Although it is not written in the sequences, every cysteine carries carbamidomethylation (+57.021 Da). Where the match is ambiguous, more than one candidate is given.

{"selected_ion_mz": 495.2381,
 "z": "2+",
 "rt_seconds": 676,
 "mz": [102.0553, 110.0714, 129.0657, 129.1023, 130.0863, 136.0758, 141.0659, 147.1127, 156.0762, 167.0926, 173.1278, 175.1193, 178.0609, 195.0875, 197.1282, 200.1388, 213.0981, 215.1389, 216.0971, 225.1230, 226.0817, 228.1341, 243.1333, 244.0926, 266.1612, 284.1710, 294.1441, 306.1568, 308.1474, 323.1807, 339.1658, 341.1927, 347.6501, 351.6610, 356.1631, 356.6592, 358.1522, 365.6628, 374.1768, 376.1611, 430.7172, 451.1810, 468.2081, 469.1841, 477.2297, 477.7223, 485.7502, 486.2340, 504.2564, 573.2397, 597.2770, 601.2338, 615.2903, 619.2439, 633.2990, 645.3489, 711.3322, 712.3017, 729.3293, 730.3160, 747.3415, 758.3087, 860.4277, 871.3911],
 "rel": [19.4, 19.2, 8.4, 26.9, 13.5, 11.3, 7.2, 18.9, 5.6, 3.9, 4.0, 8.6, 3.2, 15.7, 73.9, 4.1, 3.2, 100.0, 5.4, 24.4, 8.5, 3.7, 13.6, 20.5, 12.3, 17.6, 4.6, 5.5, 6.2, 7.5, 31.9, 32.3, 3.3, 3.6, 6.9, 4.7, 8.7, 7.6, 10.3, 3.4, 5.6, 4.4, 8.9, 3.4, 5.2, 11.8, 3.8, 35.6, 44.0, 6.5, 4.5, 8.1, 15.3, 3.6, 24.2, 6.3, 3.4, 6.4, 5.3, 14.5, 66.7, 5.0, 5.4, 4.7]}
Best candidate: ELNEYGHK
Match probability: 0.99
Modifications: none
Precursor error: +0.2 ppm
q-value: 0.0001
Protein: Amidohydrolase-related domain-containing protein (MARPO_0025s0022, A0A2R6XB83)
Residues: 130-137
Observed mass: 988.462 Da
Order not shown by the fragments: none
Fragment matches: {"a_1": 102.0553, "immonium H": 110.0714, "y_1-H2O": 129.1023, "y_1-NH3": 130.0863, "immonium Y": 136.0758, "y_1": 147.1127, "GH-CO internal": 167.0926, "GH internal": 195.0875, "LN-CO internal": 200.1388, "a_2": 215.1389, "NE-CO internal": 216.0971, "b_2-H2O": 225.1230, "NE-H2O internal": 226.0817, "LN internal": 228.1341, "b_2": 243.1333, "NE internal": 244.0926, "y_2-H2O": 266.1612, "y_2": 284.1710, "y_5-H2O++": 308.1474, "y_3-H2O": 323.1807, "b_3-H2O": 339.1658, "y_3": 341.1927, "YGH internal": 358.1522, "y_6-NH3++": 365.6628, "y_6++": 374.1768, "y_7++": 430.7172, "b_4-H2O": 468.2081, "prec-H2O++": 486.2340, "y_4": 504.2564, "y_5-H2O": 615.2903, "y_5": 633.2990, "y_6-H2O": 729.3293, "y_6-NH3": 730.3160, "y_6": 747.3415, "y_7": 860.4277}

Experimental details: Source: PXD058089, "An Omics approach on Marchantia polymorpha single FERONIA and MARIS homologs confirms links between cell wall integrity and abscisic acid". Biological source: Marchantia polymorpha. Conditions of this sample: run type: fraction series; material: thallus with rhizoids; pooled conditions: Tak-1, Tak-2, Mpfer-1, Mpmri-1; extract: strong cation exchange fractionation; fraction: SCX fraction 7. Digestion was done with trypsin. Precursors were fragmented using HCD; instrument: Q Exactive Plus.